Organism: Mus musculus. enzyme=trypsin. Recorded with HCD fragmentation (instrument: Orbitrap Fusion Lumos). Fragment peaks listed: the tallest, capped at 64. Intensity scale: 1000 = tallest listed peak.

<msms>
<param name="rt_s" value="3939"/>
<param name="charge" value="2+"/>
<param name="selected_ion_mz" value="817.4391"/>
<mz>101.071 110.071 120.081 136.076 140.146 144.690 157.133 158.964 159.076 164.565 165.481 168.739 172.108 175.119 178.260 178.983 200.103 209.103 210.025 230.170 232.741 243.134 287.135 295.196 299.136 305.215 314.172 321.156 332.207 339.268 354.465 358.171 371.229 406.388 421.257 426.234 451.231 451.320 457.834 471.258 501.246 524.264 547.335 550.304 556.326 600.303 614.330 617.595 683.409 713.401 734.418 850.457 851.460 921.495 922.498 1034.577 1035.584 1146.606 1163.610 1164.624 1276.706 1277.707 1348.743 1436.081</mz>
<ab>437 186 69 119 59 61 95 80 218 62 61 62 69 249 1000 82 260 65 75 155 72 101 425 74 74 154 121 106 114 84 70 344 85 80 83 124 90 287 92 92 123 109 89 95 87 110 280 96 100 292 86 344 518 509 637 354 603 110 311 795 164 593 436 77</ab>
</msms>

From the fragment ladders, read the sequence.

The precursor at m/z 817.4391 with charge 2+ has a neutral mass of 1632.864 Da.

y series (read from the C-terminus; start 19.018, water plus a proton):
y1 175.119: +156.101 = R
y3 501.246: +326.127 = tentatively Y + Y
y4 614.330: +113.084 = L/I
y5 713.401: +99.071 = V
y6 850.457: +137.056 = H
y8 1034.577: +184.120 = perhaps A + L/I (order unknown)
y9 1163.610: +129.033 = E
y10 1276.706: +113.096 = L/I
The last y ion falls 357.16 short of MH+, which corresponds to a gap, not read here

b ions, from the N-terminus, starting at a proton (1.007):
b2 159.076: +158.069 = perhaps A + S, or G + T (order unknown)
b3 287.135: +128.059 = Q
b4 358.171: +71.036 = A
b5 471.258: +113.087 = L/I
b6 600.303: +129.045 = E

From these steps alone: (158.069 Da)QALE(184.120 Da)HVL(326.127 Da)R. Read L as L or I.

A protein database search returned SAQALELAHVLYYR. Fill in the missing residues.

158.069: SA, 158.069 by calculation
184.120: LA, 184.121 by calculation
326.127: YY, 326.127 by calculation
Whole peptide: calculated 1632.862 Da, measured 1632.864.

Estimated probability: 99%
Peak labels: imm(Q) (101.07), imm(H) (110.07), imm(Y) (136.08), b2 (159.08), y1 (175.12), b3 (287.14), ALE internal (314.17), y2-NH3 (321.16), b4 (358.17), LAHV internal (421.26), ELAH internal (451.23), b5 (471.26), y3 (501.25), b6 (600.30), y4 (614.33), y5 (713.40), y6 (850.46), y8 (1034.58), y9 (1163.61), y10 (1276.71)